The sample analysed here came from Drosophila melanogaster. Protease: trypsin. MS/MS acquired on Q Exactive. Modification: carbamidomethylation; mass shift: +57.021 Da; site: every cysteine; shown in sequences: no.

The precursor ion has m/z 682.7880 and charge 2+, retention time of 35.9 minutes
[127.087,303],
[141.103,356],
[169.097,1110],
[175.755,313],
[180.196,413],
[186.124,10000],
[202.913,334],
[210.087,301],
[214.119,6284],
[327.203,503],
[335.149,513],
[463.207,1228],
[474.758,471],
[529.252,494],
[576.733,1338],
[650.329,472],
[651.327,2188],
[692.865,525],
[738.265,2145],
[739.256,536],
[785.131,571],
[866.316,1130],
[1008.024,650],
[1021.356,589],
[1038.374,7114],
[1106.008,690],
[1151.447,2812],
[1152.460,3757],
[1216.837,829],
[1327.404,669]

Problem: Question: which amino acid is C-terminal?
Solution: Residue: arginine (R).

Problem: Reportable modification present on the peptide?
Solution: Negative.

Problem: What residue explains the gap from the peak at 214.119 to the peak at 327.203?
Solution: The observed gap, 113.084, agrees with the residue mass of leucine or isoleucine (L/I), 113.084.

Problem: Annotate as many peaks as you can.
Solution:
| m/z | ion |
|---|---|
| 335.149 | y2 +CR |
| 463.207 | y3 +Q |
| 738.265 | y5 +CD |
| 866.316 | y6 +Q |
| 1038.374 | y8 +GD |
| 1151.447 | y9 +I |
| 214.119 | b2 +NV |
| 327.203 | b3 +I |
| 1021.356 | y8-NH3 |
| 186.124 | a2 |
| 1152.460 | y9 isotope |

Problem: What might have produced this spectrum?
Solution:
* NVIGDQCDQCR (very high, 99%)

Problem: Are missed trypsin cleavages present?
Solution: Missed sites: 0.

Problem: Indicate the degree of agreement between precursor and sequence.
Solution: Error in ppm: +0.4 (calculated m/z 682.7877).